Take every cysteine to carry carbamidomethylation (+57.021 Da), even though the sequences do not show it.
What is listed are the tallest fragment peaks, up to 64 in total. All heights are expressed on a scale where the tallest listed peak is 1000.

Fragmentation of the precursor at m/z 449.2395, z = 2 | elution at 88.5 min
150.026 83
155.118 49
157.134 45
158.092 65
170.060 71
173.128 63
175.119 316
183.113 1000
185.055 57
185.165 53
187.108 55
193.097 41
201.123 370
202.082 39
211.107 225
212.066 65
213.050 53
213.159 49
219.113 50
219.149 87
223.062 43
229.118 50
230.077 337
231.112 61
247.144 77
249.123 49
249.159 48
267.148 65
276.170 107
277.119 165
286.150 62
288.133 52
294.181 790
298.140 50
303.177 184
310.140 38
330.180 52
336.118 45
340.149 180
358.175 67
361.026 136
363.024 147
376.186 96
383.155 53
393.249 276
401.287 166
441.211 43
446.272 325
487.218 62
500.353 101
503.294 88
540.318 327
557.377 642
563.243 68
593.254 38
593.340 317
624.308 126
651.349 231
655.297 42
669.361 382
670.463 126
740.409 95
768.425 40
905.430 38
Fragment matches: {"y(2)": 294.181, "y(5)": 669.361, "a(2)": 201.123, "y(4)": 540.318, "y(3)": 393.249, "y(5)-H2O": 651.349, "b(2)-H2O": 211.107, "b(3)-H2O": 340.149, "y(2)-H2O": 276.170, "int. VEF": 376.186, "int. VEF-H2O": 358.175, "b(4)-H2O": 487.218, "b(2)": 229.118, "y(6)": 768.425}
Proposed sequence: EVEFVFK, probability 99%
Modified residues: none | Precursor error: +0.1 ppm | Intensity explained: 34% | Bond coverage: 5 of 6 | Protein: 2-dehydro-3-deoxyphosphooctonate aldolase (kdsA, O66496) | Species: Aquifex aeolicus | Measured neutral mass: 896.464 Da | Order not fixed by the main ion series: F6-K7

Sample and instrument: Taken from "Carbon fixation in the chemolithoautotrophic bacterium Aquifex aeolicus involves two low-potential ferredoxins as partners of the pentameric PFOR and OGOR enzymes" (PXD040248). Organism of origin: Aquifex aeolicus. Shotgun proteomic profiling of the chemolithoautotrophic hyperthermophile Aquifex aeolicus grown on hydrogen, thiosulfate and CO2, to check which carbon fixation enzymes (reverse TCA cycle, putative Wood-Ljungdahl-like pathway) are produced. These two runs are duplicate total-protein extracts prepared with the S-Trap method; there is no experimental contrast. Recorded for this sample: strain: VF5; material: cells; medium: SME mineral medium with thiosulfate under H2/CO2; time: late exponential phase; extract: total protein extract (5% SDS), S-Trap digestion. Digested with trypsin. Which instrument and fragmentation? Q Exactive and HCD.